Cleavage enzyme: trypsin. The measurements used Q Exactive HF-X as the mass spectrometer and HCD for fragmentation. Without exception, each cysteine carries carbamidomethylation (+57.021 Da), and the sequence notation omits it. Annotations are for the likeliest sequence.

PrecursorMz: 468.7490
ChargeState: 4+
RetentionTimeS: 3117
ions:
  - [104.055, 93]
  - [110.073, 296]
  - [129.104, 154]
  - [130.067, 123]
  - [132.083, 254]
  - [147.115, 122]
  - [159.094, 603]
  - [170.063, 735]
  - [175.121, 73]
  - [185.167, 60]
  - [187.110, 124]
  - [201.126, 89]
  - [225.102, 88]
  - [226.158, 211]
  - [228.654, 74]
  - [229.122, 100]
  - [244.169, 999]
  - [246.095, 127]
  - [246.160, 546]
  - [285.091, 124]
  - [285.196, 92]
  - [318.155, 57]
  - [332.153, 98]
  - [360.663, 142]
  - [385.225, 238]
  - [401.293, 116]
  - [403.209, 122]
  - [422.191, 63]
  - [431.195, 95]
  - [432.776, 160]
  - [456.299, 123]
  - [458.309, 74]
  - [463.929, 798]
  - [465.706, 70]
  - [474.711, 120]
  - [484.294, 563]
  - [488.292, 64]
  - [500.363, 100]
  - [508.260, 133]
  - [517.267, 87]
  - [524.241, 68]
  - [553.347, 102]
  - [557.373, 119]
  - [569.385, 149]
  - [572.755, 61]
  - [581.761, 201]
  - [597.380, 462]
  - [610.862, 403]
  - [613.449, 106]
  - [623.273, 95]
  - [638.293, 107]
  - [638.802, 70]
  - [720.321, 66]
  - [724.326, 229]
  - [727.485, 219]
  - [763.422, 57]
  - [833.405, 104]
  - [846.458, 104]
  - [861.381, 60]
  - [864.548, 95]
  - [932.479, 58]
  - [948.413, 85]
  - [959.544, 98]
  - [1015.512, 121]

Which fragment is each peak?
484.29,b4
246.16,y2
597.38,b5
110.07,immonium H
385.23,b3
724.33,y6
581.76,y10++
569.39,a5
456.30,a4
474.71,y8++
431.20,y7++
623.27,y5
104.06,immonium M
948.41,y8
175.12,y1
465.71,y8-H2O++
524.24,y9++
422.19,y7-H2O++
572.76,y10-H2O++
861.38,y7

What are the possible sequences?
IRDVILDVSHTMMDAR
Confidence: secure